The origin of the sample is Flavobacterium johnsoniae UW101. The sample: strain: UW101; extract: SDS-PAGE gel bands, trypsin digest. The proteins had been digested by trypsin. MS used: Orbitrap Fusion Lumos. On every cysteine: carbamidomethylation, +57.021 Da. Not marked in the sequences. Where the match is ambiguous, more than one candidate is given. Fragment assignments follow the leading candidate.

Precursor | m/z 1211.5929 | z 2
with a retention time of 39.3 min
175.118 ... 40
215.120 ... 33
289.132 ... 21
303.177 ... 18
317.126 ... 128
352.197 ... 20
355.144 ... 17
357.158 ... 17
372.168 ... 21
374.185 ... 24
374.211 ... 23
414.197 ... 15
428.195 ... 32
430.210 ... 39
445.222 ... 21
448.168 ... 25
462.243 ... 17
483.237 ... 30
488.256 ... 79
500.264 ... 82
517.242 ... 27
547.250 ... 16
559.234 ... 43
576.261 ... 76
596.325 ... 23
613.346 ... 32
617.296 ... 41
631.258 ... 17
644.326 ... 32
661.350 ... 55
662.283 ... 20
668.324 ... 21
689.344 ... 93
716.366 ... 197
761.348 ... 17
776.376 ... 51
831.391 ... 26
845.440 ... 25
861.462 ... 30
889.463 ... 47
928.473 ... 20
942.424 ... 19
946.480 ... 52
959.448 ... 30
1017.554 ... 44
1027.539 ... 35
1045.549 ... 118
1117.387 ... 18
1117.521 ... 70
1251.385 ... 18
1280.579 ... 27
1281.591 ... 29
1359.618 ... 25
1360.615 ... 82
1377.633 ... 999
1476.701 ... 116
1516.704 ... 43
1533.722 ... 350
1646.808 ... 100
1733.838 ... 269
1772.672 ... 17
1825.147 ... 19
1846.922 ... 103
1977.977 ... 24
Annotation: y12 = 1377.633, y14 = 1533.722, y16 = 1733.838, y6 = 716.366, internal MNA = 317.126, b10 = 1045.549, y13 = 1476.701, y17 = 1846.922, y15 = 1646.808, b6 = 689.344, y12-NH3 = 1360.615, y4 = 488.256, b5 = 576.261, y10 = 1117.521, a6 = 661.350, b9 = 946.480, b7 = 776.376, b8 = 889.463, a10 = 1017.554, b5-NH3 = 559.234, y14-NH3 = 1516.704, y5 = 617.296, y1 = 175.118, internal NAMI = 430.210, b10-H2O = 1027.539, b4-NH3 = 428.195, b12-H2O^2 = 644.326, y8 = 959.448, a8 = 861.462, y11 iso1 = 1281.591, y11 = 1280.579, y7 = 831.391, internal MNAM = 448.168, y12-H2O = 1359.618, y18 = 1977.977, b3 = 374.185, y3 = 374.211, b4 = 445.222, b9-H2O = 928.473, y8-NH3 = 942.424, y2 = 303.177, b3-NH3 = 357.158, internal PYSAQ = 547.250, internal AQDV = 414.197
Call: KMNAMISLGVPYSAQDVENAQR 0.99
Elemental formula: C102H168N30O34S2
Error: -2.8 ppm
Share of listed intensity explained: 88%
Bonds covered: 18 of 21
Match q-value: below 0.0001
Protein match: cytochrome-c oxidase (Fjoh_2537, A5FGW0)
Residues: 641-662
Species: Flavobacterium johnsoniae
Residues whose order the peaks leave open: K1-N3, S13-A14